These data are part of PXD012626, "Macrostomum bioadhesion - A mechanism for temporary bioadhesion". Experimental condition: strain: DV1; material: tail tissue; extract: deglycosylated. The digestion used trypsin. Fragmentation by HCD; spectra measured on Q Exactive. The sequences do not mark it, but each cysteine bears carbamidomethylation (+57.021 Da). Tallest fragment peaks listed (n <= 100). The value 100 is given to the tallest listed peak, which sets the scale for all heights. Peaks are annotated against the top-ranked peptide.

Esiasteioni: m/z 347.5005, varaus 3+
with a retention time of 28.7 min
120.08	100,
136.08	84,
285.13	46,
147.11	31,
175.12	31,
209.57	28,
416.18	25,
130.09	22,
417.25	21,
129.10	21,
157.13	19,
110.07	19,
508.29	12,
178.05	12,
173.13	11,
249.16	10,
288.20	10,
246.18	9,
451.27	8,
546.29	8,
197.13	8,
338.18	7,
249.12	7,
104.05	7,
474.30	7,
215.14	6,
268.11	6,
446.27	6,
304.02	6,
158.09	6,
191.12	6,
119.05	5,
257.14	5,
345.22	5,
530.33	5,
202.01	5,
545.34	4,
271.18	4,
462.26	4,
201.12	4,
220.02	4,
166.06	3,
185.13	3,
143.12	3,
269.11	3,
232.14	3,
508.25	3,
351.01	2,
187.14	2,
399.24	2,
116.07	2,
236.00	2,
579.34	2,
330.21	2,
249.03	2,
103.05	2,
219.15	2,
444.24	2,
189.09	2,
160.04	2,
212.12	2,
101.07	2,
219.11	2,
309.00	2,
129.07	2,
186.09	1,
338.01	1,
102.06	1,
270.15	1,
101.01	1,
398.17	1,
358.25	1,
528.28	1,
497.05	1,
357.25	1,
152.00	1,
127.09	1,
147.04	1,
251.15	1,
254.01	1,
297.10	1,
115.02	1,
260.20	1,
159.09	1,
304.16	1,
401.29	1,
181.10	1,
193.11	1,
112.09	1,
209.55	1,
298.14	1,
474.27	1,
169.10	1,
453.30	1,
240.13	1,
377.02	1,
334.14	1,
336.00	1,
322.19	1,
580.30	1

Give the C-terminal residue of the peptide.
Lysine, symbol K.

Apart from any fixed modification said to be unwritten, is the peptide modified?
No, none to report.

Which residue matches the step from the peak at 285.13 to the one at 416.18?
Taking the difference yields 131.05, in agreement with methionine (M), residue mass 131.04.

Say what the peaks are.
y1 = 147.11, y2 = 246.18, y4 = 462.26, b2 = 285.13, b3 = 416.18, y1-H2O = 129.10, y1-NH3 = 130.09, y4-H2O = 444.24, a2 = 257.14, int TV-CO = 173.13, int TV = 201.12, int HM = 269.11, immonium M = 104.05, immonium H = 110.07, immonium F = 120.08, immonium Y = 136.08

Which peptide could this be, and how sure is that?
FHMYDTVK (0.90)

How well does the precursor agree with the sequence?
The mass error is 0.0 ppm, as the calculated m/z is 347.5005.

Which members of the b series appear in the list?
b2 and b3.

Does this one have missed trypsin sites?
Missed cleavages: none.